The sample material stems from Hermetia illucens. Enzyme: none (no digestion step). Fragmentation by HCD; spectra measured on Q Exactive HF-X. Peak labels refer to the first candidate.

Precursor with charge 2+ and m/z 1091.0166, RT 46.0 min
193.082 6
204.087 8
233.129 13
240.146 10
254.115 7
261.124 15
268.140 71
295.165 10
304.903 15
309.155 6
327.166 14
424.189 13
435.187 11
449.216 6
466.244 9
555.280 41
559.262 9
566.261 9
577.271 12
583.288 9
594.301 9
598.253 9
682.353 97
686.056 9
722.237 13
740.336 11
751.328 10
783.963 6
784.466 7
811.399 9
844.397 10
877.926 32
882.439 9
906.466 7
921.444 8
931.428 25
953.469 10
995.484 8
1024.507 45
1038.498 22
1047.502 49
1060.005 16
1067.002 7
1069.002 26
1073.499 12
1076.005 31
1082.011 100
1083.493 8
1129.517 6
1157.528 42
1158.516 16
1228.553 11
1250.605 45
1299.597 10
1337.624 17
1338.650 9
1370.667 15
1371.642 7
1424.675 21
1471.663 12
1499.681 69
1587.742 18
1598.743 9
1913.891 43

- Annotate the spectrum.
  193.082 y2, 240.146 a2, 268.140 b2, 309.155 int PTQ-H2O, 327.166 int PTQ, 435.187 int YSSP, 449.216 b4-NH3, 466.244 b4, 566.261 y5-NH3, 577.271 y11^2+, 583.288 y5, 594.301 b5, 682.353 y6, 740.336 b6-NH3, 811.399 y7, 844.397 b7, 877.926 b16^2+, 882.439 y8, 921.444 b17^2+, 931.428 b8, 953.469 y9, 1024.507 y10, 1038.498 b19^2+, 1082.011 prec-H2O^2+, 1157.528 b10, 1228.553 b11, 1250.605 y12, 1299.597 b12, 1337.624 y13, 1424.675 y14, 1499.681 b14, 1587.742 y15, 1598.743 b15, 1913.891 y18

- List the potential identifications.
  (pyro)-QRPTQYSSPEAAAEVRSFSS, 0.99

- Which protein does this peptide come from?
  Pupal cuticle protein Edg-78E (HERILL_LOCUS13156, A0A7R8V1D0), residues 17 to 36.

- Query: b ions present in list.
  b2, b4, b5, b7, b8, b10, b11, b12, b14, b15, b16, b17 and b19.